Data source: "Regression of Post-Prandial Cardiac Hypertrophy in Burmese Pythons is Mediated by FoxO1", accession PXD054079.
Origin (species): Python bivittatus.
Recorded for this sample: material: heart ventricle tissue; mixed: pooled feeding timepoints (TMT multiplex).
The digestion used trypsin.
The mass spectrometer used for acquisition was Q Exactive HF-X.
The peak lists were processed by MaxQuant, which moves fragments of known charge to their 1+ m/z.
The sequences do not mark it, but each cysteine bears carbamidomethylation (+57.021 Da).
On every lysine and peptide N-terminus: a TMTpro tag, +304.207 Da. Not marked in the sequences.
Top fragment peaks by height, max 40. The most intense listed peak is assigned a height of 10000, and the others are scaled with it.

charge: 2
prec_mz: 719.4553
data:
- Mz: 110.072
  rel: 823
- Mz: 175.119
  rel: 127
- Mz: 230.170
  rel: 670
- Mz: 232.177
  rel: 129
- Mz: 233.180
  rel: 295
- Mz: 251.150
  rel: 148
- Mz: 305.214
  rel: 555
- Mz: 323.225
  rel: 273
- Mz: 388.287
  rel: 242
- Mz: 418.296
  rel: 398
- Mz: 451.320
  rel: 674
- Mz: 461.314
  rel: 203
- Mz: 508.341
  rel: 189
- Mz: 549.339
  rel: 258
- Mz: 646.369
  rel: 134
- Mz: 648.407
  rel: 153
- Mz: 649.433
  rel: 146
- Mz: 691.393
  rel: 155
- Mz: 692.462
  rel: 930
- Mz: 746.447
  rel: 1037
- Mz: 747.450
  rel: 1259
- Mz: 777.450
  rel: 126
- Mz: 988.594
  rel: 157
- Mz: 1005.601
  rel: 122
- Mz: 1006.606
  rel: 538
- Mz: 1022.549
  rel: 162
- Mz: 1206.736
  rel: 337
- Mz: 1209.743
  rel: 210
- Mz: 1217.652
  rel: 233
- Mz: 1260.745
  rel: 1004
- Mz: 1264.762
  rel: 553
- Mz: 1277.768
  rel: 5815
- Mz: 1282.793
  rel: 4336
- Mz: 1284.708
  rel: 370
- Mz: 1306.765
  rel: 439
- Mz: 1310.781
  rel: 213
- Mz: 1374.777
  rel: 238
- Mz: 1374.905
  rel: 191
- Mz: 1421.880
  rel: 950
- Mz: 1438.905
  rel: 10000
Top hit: RIGDLQK - 90%
Error: +0.0 ppm | Protein: Filamin-C (FLNC, A0A9F5IMK9) | Location: 59-65 | Protein's organism: Python bivittatus | Observed mass: 1436.896 Da
Identified fragments:
451.320: y1
692.462: y3
461.314: b1
746.447: b4
305.214: tag ion